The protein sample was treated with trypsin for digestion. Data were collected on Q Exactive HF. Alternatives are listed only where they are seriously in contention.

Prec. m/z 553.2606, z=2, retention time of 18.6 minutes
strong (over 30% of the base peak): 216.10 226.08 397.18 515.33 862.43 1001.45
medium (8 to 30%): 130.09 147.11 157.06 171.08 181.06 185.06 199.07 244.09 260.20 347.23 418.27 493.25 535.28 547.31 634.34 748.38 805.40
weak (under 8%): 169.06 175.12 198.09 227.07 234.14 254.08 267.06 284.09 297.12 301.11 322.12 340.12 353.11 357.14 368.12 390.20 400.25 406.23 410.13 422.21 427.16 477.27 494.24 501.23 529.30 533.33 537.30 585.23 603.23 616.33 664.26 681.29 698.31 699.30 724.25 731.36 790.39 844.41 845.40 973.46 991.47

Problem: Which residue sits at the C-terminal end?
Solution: K, lysine.

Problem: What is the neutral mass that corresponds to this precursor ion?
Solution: Evaluating 2 × (m/z − 1.00728) gives 1104.507 Da.

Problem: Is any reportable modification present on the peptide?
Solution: No, nothing to report.

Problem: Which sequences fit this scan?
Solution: NEGGNSEASLK [99%]

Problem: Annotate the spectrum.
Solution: 130.09 is y1-17; 147.11 is y1; 216.10 is a2; 226.08 is b2-18; 227.07 is b2-17; 244.09 is b2; 260.20 is y2; 284.09 is b3-17; 301.11 is b3; 340.12 is b4-18; 347.23 is y3; 400.25 is y4-18; 418.27 is y4; 529.30 is y5-18; 547.31 is y5; 616.33 is y6-18; 634.34 is y6; 731.36 is y7-17; 748.38 is y7; 805.40 is y8; 844.41 is y9-18; 845.40 is y9-17; 862.43 is y9; 973.46 is y10-18; 991.47 is y10